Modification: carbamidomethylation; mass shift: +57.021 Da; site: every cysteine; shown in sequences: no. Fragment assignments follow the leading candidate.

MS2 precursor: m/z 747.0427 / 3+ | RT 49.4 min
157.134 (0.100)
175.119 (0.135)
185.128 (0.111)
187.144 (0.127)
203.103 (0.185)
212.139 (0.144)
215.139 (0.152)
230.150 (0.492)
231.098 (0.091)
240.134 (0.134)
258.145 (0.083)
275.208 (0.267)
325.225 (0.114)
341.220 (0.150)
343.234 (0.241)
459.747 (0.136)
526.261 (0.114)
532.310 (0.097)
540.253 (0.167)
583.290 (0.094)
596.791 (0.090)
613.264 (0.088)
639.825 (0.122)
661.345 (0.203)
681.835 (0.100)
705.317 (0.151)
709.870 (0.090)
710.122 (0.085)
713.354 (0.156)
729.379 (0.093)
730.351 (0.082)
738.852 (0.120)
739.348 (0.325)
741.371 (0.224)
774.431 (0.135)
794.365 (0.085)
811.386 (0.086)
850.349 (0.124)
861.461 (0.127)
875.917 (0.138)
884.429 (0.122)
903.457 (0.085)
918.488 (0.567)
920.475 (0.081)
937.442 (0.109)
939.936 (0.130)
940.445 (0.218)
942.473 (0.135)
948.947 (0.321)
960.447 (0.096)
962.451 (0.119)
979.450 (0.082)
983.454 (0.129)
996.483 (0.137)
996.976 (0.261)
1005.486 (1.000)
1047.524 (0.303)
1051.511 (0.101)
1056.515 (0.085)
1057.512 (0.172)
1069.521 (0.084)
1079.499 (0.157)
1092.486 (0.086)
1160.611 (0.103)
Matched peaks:
* 275.208 = y2+ +KK
* 532.310 = y4+ +QE
* 661.345 = y5+ +E
* 774.431 = y6+ +L
* 861.461 = y7+ +S
* 918.488 = y8+ +G
* 459.747 = y8++
* 1047.524 = y9+ +E
* 1160.611 = y10+ +L
* 884.429 = y15++
* 948.947 = y16++ +E
* 1005.486 = y17++ +L
* 1069.521 = y18++ +K
* 713.354 = y18+++
* 230.150 = b2+ +TK
* 343.234 = b3+ +L
* 1079.499 = b9+
* 540.253 = b9++
* 596.791 = b10++ +L
* 258.145 = y4-NH3++
* 811.386 = y14-H2O++
* 875.917 = y15-NH3++
* 939.936 = y16-H2O++
* 940.445 = y16-NH3++
* 996.483 = y17-H2O++
* 996.976 = y17-NH3++
* 212.139 = b2-H2O+
* 325.225 = b3-H2O+
* 741.371 = p-NH3+++
Call: TKLEQQVDDLEGSLEQEKK, carrying a sodium ion in place of a proton (+21.982 Da) at an undetermined site
Confidence: 90%

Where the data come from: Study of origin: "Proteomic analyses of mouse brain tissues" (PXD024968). Sample from Mus musculus. The digesting enzyme was trypsin. These are HCD spectra acquired on Q Exactive HF.